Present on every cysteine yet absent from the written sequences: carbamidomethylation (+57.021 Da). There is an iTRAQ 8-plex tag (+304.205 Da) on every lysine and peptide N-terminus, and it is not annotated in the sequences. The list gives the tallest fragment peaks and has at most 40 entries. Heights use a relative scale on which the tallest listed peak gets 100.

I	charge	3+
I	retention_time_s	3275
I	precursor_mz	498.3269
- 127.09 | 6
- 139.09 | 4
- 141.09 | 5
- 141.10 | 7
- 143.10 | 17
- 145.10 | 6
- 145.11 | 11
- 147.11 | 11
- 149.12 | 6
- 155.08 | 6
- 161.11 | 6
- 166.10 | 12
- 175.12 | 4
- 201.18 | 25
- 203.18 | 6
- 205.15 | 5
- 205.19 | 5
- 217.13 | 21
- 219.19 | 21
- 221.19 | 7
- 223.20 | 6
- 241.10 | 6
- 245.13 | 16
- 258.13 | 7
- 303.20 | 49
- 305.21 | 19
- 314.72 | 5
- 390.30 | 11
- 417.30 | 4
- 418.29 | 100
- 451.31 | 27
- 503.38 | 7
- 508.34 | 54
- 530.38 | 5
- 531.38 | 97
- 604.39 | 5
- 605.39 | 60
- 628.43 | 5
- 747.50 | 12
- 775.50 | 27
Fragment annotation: 451.31 (y1 +K), 508.34 (y2 +G), 605.39 (y3 +P), 303.20 (y3 2+), 418.29 (b1 +I), 531.38 (b2 +I), 628.43 (b3 +P), 775.50 (b4 +F), 390.30 (a1), 503.38 (a2), 747.50 (a4), 127.09 (internal PG-CO), 155.08 (internal PG), 217.13 (internal PF-CO), 245.13 (internal PF), 305.21 (tag ion)
Best hit: IIPFLPGK (0.99)
Modifications: only the fixed ones
Formula: C59[13C]14H121N15[15N]2O15
Calculated monoisotopic mass: 1491.9638 Da
Backbone bonds with an ion: 7 of 7
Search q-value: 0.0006

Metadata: The protease used was trypsin. Instrument of acquisition: Q Exactive.